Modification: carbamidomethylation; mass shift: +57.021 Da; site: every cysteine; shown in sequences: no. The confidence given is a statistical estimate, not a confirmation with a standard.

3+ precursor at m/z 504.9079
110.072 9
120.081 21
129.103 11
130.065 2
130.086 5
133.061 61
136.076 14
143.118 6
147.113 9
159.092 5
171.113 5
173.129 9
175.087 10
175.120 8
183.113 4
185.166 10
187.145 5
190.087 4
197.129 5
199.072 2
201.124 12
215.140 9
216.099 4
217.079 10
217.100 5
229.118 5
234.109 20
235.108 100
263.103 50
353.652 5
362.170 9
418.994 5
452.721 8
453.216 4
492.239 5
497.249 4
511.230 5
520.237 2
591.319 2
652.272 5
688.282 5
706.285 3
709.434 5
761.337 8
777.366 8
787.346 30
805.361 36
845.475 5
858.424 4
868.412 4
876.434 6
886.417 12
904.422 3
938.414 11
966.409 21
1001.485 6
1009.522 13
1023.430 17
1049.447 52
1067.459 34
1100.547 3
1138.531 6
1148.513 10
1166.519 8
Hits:
1) DFVASHDGHTVITN: 99%
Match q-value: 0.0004 | Protein: Biotin carboxylase (SMACR_09567, A0A8S8ZG96) | Organism: Sordaria macrospora | Measured neutral mass: 1511.702 Da | Peptide ends: one end was not made by the enzyme | Order taken from the database: D1-F2, A4-S5, H6-H9
Peak assignments: {"235.108": "a2", "133.061": "y1", "1049.447": "b10-H2O", "263.103": "b2", "1067.459": "b10", "966.409": "b9", "120.081": "immonium F", "234.109": "y2", "201.124": "TV internal", "938.414": "a9", "1148.513": "b11-H2O", "217.079": "y2-NH3", "173.129": "TV-CO internal", "362.170": "b3", "110.072": "immonium H", "215.140": "IT internal", "1166.519": "b11", "143.118": "VA-CO internal", "1138.531": "a11", "187.145": "IT-CO internal", "197.129": "IT-H2O internal", "171.113": "VA internal", "183.113": "TV-H2O internal", "497.249": "y9 2+", "216.099": "y2-H2O", "520.237": "b5"}

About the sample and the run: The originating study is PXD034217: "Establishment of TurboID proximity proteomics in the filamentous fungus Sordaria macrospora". Sample species: Sordaria macrospora. Cleavage enzyme: trypsin. Instrument: Q Exactive HF. Fragments with a clear isotope pattern were recalculated as singly charged ions.